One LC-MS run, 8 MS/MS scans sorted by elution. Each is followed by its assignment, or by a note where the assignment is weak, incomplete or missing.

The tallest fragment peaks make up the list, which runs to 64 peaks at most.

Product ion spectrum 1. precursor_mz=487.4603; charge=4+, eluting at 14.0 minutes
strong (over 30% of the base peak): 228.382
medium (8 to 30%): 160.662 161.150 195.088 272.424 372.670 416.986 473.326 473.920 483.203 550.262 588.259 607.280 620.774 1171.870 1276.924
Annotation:
m/z 195.088: b2
m/z 372.670: y8 2+
m/z 483.203: b6
m/z 550.262: y6
m/z 607.280: y7
m/z 620.774: y13 2+
Candidates, best first:
  HGSGSGHSSSHGQHGSGSGRS (good)
Modifications: none | Precursor mass error: -0.1 ppm | Precursor neutral mass: 1945.812 Da | Specificity: one end was not made by the enzyme | Order taken from the database: H1-G2, S3-G6, H7-S8, S9-Q13, S16-S21

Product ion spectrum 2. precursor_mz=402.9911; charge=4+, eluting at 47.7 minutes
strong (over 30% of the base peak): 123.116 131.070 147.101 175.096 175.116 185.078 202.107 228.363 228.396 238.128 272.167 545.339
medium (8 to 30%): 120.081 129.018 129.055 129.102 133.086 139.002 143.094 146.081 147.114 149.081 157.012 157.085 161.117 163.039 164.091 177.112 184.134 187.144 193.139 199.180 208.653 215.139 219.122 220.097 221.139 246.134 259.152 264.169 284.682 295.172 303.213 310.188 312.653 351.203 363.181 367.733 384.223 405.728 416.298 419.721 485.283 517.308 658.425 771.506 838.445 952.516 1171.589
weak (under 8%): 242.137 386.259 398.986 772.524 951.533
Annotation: -
Candidates, best first: no reliable match
Precursor neutral mass: 1607.935 Da

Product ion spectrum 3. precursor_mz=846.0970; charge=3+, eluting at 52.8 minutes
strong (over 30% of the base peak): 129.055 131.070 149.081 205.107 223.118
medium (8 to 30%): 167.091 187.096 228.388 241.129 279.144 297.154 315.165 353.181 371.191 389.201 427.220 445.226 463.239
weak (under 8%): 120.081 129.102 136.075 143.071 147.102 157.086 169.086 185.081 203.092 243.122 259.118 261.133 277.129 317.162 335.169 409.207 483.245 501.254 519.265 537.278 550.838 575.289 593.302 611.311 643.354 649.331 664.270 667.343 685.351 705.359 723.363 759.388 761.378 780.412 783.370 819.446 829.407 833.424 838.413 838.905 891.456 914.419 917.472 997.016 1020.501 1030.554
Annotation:
m/z 120.081: immonium F
m/z 129.102: y1-H2O
m/z 279.144: b3-H2O
m/z 297.154: b3
m/z 537.278: b11-NH3 2+
m/z 575.289: y5-H2O
m/z 593.302: y5
m/z 723.363: y12 2+
m/z 1020.501: y17 2+
Candidates, best first:
  APQAAGKIHTDFEKGFIMAEVM(ox)K via the M+1 peak (speculative)
Precursor neutral mass: 2535.269 Da (M+1 peak)

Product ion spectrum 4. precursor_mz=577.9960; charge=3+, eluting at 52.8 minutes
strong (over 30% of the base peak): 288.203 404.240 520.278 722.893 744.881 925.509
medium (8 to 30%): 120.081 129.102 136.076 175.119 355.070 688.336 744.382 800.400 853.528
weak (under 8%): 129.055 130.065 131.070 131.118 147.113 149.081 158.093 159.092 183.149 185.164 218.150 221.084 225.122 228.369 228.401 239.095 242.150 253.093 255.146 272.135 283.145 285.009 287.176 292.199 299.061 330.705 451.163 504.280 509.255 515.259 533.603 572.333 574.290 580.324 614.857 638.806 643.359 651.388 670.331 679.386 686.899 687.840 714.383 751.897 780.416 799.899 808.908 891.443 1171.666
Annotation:
m/z 120.081: immonium F
m/z 158.093: y1-NH3
m/z 175.119: y1
m/z 185.164: a2
m/z 288.203: y2
m/z 330.705: y5 2+
m/z 404.240: y6 2+
m/z 504.280: y4
m/z 520.278: int. DFK(me2)T
m/z 614.857: b10 2+
m/z 714.383: b12-NH3 2+
m/z 722.893: b12 2+
m/z 751.897: y12-NH3 2+
m/z 925.509: b8
Candidates, best first:
  LVREIAQDFK(me2)TDLR (tentative)
Precursor neutral mass: 1730.966 Da

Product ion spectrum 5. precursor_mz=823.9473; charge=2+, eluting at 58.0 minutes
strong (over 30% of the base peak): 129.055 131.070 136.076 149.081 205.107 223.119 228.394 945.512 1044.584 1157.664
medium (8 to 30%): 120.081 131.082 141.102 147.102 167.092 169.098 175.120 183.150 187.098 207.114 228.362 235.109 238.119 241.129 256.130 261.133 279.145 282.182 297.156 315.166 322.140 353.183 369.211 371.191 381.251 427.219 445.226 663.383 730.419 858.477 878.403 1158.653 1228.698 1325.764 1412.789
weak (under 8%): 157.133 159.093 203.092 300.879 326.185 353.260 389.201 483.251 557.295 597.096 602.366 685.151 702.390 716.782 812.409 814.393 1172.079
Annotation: -
Candidates, best first: unidentified
Precursor neutral mass: 1645.880 Da

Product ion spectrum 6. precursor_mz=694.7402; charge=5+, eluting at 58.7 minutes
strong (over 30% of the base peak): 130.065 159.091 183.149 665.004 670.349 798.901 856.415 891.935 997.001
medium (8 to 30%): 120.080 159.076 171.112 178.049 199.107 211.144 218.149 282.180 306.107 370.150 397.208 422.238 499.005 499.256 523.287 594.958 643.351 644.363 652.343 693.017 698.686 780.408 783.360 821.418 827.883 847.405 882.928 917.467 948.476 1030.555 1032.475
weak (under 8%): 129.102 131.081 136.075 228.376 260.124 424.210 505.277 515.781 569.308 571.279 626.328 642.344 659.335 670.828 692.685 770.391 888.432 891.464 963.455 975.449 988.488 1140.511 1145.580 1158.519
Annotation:
m/z 129.102: y1-H2O
m/z 136.075: immonium Y
m/z 515.781: y8 2+
m/z 917.467: y7
m/z 1030.555: y8
Candidates, best first:
  DSPQTIPTYTDALHVYSTVEGYIAYRHDQK via the M+1 peak (speculative)
Precursor neutral mass: 3468.665 Da (M+1 peak)

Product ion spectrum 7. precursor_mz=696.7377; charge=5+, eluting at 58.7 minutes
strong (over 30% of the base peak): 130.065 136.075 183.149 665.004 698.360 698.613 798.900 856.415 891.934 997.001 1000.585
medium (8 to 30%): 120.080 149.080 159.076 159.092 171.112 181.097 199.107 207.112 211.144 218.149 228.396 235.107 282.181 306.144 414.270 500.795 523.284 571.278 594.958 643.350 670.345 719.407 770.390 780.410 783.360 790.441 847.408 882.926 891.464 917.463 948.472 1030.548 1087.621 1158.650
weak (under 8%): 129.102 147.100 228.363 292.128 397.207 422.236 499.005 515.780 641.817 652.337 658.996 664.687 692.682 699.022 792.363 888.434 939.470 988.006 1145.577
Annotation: -
Candidates, best first: none found
Precursor neutral mass: 3478.652 Da

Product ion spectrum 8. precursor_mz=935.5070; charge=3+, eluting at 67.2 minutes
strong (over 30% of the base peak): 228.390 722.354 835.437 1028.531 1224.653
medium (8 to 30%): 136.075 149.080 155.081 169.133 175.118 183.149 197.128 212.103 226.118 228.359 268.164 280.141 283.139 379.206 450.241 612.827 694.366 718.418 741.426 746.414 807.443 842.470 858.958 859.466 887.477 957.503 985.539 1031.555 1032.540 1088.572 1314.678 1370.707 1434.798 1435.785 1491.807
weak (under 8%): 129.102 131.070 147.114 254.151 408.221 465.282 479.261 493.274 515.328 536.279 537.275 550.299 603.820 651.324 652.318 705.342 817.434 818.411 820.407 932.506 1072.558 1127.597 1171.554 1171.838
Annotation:
m/z 175.118: y1
m/z 1127.597: y9
Candidates, best first:
  SVQVAAPGSAGLGPERLSPEELVRQTR (speculative)
Precursor neutral mass: 2803.499 Da

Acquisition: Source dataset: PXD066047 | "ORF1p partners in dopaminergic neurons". The study's record names Homo sapiens and Mus musculus. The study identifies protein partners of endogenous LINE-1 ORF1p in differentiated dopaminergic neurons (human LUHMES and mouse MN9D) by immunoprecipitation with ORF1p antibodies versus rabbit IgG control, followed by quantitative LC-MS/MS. Sample details: material: differentiated dopaminergic neurons. The proteins had been digested by trypsin. Peptides were fragmented with HCD and the spectra were recorded on Orbitrap Exploris 480.